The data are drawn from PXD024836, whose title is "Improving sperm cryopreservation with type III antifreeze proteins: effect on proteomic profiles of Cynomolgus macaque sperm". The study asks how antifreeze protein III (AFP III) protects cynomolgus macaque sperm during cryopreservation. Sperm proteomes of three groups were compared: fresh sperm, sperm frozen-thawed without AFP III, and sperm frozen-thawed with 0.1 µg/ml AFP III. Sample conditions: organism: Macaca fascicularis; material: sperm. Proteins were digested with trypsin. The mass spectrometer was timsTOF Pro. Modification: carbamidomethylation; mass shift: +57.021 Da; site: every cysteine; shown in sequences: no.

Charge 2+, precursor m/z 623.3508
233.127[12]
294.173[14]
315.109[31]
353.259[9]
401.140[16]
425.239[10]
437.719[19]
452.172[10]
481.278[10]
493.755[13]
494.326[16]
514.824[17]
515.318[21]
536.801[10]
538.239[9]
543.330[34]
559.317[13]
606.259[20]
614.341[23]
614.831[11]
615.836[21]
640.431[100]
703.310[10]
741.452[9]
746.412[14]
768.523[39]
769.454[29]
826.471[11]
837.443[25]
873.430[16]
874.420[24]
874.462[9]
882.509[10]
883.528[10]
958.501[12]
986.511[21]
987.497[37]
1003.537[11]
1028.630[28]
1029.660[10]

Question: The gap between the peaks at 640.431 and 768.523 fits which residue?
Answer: The difference is 128.092, which corresponds to lysine (K), residue mass 128.095.

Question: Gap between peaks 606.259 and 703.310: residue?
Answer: The peaks are 97.051 apart, matching proline (P) with residue mass 97.053.

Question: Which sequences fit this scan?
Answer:
1. CGPYKPLGILK | near certain, 99%

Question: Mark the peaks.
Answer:
* 315.109 = b3
* 493.755 = b9 2+
* 494.326 = int. PLGIL
* 514.824 = y9 2+
* 543.330 = y10 2+
* 606.259 = b5
* 614.341 = p-H2O 2+
* 614.831 = p-NH3 2+
* 640.431 = y6
* 703.310 = b6
* 768.523 = y7
* 873.430 = b8
* 958.501 = a9
* 986.511 = b9
* 1028.630 = y9

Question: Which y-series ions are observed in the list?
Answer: y6, y7, y9 and y10.

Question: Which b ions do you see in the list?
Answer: b3, b5, b6, b8 and b9.